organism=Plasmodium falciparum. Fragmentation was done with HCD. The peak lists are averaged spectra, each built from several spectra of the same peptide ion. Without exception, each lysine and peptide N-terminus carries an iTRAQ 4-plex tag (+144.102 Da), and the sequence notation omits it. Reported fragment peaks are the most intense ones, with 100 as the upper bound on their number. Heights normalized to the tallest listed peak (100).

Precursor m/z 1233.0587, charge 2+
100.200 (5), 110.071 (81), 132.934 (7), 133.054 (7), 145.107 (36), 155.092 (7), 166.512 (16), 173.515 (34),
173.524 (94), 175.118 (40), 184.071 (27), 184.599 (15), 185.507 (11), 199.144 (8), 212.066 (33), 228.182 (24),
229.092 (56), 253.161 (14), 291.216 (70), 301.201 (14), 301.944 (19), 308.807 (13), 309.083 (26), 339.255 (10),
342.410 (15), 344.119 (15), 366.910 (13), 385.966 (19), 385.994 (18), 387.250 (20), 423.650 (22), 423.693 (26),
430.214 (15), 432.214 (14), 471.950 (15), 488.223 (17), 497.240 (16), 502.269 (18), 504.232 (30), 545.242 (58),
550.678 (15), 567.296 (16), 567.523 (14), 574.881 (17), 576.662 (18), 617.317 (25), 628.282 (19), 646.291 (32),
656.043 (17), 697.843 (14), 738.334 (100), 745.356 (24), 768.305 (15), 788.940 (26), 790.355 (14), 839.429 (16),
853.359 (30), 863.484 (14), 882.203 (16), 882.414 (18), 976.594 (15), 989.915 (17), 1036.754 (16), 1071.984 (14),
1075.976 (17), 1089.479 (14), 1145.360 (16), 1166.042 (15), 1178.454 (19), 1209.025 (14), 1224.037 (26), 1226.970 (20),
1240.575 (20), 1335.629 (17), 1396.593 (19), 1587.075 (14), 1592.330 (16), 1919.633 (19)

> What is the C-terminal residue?
Arginine, symbol R.

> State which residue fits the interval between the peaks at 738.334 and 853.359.
Subtraction gives 115.025, which matches the residue mass of aspartate (D) (115.027).

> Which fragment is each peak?
175.118: y1 +R; 738.334: y6; 853.359: y7 +D; 1240.575: y9 +KD; 430.214: b3 +GNN; 545.242: b4 +D; 646.291: b5 +T; 745.356: b6 +V; 882.414: b7 +H; 628.282: b5-H2O; 1224.037: precursor-H2O^2; 344.119: internal NND; 502.269: internal NDK; 110.071: immonium H; 145.107: cleaved tag

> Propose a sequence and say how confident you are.
* GNNDTVHNNDKDDGFNMNR (confidence 99%)

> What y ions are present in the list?
y1, y6, y7 and y9.

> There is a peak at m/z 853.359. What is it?
Peak m/z 853.359 -> y7: the last 7 residues (DGFNMNR), charge 1+.

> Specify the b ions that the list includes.
b3, b4, b5, b6 and b7.